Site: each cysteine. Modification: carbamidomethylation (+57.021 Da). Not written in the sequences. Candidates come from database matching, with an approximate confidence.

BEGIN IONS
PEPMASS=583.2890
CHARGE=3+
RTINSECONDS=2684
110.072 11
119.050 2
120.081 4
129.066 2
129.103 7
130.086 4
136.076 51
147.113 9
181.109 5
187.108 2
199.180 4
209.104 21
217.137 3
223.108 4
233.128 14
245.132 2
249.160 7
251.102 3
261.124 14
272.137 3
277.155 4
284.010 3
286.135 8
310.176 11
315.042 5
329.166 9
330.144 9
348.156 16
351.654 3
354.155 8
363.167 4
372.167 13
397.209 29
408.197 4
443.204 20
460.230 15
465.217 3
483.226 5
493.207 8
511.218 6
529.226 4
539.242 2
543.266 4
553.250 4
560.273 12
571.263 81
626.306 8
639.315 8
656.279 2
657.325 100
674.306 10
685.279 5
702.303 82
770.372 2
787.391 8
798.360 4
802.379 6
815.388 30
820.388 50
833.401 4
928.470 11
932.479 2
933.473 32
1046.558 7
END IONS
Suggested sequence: HAYAQMLLYPYSYK 99%
PTMs: none
Monoisotopic mass: 1746.8440 Da
Mass error: +0.7 ppm
Matched intensity: 90%
Bonds covered: 12 of 13
Annotation:
- 657.325: y5
- 702.303: b6
- 571.263: b5
- 136.076: imm(Y)
- 820.388: y6
- 933.473: y7
- 815.388: b7
- 397.209: y3
- 209.104: b2
- 443.204: b4
- 348.156: internal PYS
- 233.128: internal YP-CO
- 261.124: internal YP
- 372.167: b3
- 560.273: y4
- 110.072: imm(H)
- 928.470: b8
- 310.176: y2
- 674.306: a6
- 147.113: y1
- 330.144: internal PYS-H2O
- 329.166: y5++
- 354.155: b3-H2O
- 787.391: a7
- 286.135: b5++
- 639.315: y5-H2O
- 1046.558: y8
- 129.103: y1-H2O
- 249.160: internal LY-CO
- 511.218: internal YPYS
- 802.379: y6-H2O
- 181.109: a2
- 685.279: b6-NH3
- 543.266: a5
- 223.108: internal YS-CO
- 130.086: y1-NH3
- 798.360: b7-NH3
- 277.155: internal LY
- 363.167: internal YAQ
- 553.250: b5-H2O
- 408.197: b7++
- 251.102: internal YS
- 351.654: b6++
- 217.137: internal ML-CO
- 245.132: internal ML

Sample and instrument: The sample was taken from Homo sapiens. Fragmentation technique: HCD.